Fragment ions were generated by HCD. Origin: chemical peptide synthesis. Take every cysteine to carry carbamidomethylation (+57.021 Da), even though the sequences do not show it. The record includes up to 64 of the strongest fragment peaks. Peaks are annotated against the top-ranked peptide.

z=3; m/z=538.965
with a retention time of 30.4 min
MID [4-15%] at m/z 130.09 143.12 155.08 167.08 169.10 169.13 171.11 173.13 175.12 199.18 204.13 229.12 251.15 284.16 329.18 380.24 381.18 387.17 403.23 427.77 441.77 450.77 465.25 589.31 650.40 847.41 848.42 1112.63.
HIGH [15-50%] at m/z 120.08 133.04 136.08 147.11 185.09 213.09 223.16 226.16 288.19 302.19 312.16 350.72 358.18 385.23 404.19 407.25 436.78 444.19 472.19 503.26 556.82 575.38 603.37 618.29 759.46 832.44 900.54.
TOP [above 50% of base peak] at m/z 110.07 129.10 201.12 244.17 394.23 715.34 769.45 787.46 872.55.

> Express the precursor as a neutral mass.
1613.873 Da, calculated as (m/z − 1.00728) × 3.

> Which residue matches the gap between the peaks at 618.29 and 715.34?
For a gap of 97.05, the match is proline (P), with residue mass 97.05.

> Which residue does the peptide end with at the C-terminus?
Lysine (K).

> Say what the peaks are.
147.11 [y1 +K]; 244.17 [y2 +P]; 404.19 [y3 +C]; 503.26 [y4 +V]; 618.29 [y5 +D]; 715.34 [y6 +P]; 358.18 [y6++]; 251.15 [b2 +HI]; 407.25 [b3 +R]; 204.13 [b3++]; 603.37 [b5 +PV]; 302.19 [b5++]; 350.72 [b6++ +P]; 787.46 [b7 +S]; 394.23 [b7++]; 900.54 [b8 +L]; 450.77 [b8++]; 1112.63 [b10 +PD]; 556.82 [b10++]; 129.10 [y1-H2O]; 130.09 [y1-NH3]; 226.16 [y2-H2O]; 387.17 [y3-NH3]; 769.45 [b7-H2O]; 385.23 [b7-H2O++]; 441.77 [b8-H2O++]; 223.16 [a2]; 575.38 [a5]; 759.46 [a7]; 872.55 [a8]; 167.08 [PS-H2O internal]; 173.13 [SL-CO internal]; 185.09 [PS internal]; 201.12 [SL internal]; 213.09 [PD internal]; 284.16 [VPS internal]; 312.16 [PDV internal]; 472.19 [PDVC internal]; 110.07 [imm. H]; 133.04 [imm. C(cam)]

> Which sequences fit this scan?
HIRPVPSLPDVCPK
Estimated confidence: high
Other possibilities: -

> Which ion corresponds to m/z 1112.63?
What appears at m/z 1112.63 is b10, namely the first 10 residues (HIRPVPSLPD), charge 1+.

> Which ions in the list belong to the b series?
b2, b3, b5, b6, b7, b8 and b10.

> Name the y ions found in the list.
y1, y2, y3, y4, y5 and y6.